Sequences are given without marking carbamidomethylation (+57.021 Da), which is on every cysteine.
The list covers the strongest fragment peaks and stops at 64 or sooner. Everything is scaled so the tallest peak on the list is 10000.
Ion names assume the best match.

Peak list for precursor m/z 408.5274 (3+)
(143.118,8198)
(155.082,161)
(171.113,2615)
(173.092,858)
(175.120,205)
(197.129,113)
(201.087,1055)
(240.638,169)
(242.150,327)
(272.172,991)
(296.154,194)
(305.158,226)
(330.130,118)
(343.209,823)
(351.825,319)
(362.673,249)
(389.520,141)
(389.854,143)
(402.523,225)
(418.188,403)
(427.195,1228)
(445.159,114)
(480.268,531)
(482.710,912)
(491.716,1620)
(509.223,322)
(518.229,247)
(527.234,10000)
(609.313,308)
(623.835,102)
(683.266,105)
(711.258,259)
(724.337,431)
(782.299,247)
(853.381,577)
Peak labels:
143.12: a2
171.11: b2
173.09: internal AE-CO
175.12: y1
201.09: internal AE
240.64: y4²⁺
242.15: b3
272.17: y2
296.15: y5-H2O²⁺
305.16: y5²⁺
330.13: internal AEE
343.21: y3
351.83: y9³⁺
362.67: y6²⁺
389.52: y10³⁺
389.85: y10³⁺ iso1
402.52: parent-H2O³⁺
418.19: y7-H2O²⁺
427.20: y7²⁺
445.16: internal AEED
480.27: y4
482.71: y8-H2O²⁺
491.72: y8²⁺
518.23: y9-H2O²⁺
527.23: y9²⁺
609.31: y5
724.34: y6
853.38: y7
Plausible peptides:
#1 GLAEEDEHAPR (confident)
Precursor mass error: +2.1 ppm; Intensity explained: 96%; From protein: DNA-binding protein RFX5 (RFX5, P48382); Protein's organism: Homo sapiens; Order not fixed by the main ion series: none

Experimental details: In terms of species, the sample is from Homo sapiens. Frag. method: HCD.